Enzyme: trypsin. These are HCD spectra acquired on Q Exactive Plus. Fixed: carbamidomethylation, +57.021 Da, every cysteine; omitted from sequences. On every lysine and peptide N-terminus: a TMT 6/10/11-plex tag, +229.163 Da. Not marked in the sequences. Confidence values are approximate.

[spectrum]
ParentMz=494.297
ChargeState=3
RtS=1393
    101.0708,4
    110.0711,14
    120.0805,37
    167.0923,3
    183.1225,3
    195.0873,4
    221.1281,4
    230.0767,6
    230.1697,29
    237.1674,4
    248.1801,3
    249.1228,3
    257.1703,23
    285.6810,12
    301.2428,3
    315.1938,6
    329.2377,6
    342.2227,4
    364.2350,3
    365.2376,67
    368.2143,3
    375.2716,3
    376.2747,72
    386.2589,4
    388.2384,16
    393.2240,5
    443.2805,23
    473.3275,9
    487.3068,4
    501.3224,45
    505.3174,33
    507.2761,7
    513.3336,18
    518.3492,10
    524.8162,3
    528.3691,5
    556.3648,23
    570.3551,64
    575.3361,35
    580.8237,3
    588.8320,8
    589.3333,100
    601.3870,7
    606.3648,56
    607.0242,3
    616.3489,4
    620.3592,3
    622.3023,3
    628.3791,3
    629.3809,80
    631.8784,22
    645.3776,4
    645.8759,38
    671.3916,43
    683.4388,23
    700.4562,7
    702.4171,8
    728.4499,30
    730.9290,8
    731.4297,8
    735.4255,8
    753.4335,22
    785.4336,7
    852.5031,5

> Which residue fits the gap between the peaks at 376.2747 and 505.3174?
Observed difference: 129.0427. Matching residue: glutamate (E). Residue mass: 129.0426.

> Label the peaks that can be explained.
101.0708 = imm(Q) | 120.0805 = imm(F) | 221.1281 = int. FT-CO | 230.1697 = intact tag | 249.1228 = int. FT | 368.2143 = y4-H2O²⁺ | 376.2747 = y1 | 388.2384 = b2 | 473.3275 = a3 | 487.3068 = y2-H2O | 501.3224 = b3 | 505.3174 = y2 | 589.3333 = y3-NH3 | 601.3870 = a4 | 606.3648 = y3 | 629.3809 = b4 | 700.4562 = a5 | 728.4499 = b5 | 735.4255 = y4-H2O | 753.4335 = y4 | 852.5031 = y5

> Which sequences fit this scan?
TGIQVFTEK
Est. probability: 99%

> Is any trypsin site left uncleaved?
No missed cleavages.

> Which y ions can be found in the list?
y1, y2, y3, y4 and y5.

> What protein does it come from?
Thiosulfate sulfurtransferase-like protein (CTHT_0048050, G0SAW7, Chaetomium thermophilum), residues 90 to 98.

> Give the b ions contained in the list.
b2, b3, b4 and b5.